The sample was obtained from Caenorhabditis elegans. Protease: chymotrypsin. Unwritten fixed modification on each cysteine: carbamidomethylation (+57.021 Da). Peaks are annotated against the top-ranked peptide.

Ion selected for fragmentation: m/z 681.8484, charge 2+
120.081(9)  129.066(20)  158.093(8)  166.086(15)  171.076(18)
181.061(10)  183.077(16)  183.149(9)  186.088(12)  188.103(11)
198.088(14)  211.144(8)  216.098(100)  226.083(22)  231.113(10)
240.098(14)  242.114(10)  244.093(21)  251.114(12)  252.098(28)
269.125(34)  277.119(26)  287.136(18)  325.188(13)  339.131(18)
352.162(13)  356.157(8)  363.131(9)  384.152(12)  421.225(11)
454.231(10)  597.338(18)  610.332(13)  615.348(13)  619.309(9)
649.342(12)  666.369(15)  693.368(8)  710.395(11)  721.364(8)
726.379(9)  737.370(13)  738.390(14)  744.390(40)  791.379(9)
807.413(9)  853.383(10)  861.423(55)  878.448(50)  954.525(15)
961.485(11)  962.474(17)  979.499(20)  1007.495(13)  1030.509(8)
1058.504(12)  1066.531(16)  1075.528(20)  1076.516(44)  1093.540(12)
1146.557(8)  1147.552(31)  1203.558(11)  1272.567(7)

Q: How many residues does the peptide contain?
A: 12 amino acid residues.

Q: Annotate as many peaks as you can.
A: 166.09 (y1), 619.31 (y5), 615.35 (b6), 744.39 (b7), 421.23 (b8^2), 954.53 (b9), 277.12 (y2-18), 356.16 (b4-18), 597.34 (b6-18), 726.38 (b7-18), 325.19 (internal-PLN), 454.23 (internal-EPLN), 120.08 (immonium F)

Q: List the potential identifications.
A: TGNTKLEPLNEF (0.95)

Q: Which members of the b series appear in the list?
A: b6, b7, b8 and b9.

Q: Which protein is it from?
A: Evolutionarily conserved signaling intermediate in Toll pathway, mitochondrial (CELE_Y17G9B.5, Q9N580), residues 258 to 269.

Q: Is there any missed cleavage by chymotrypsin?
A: Missed sites: 2, after L6 and L9.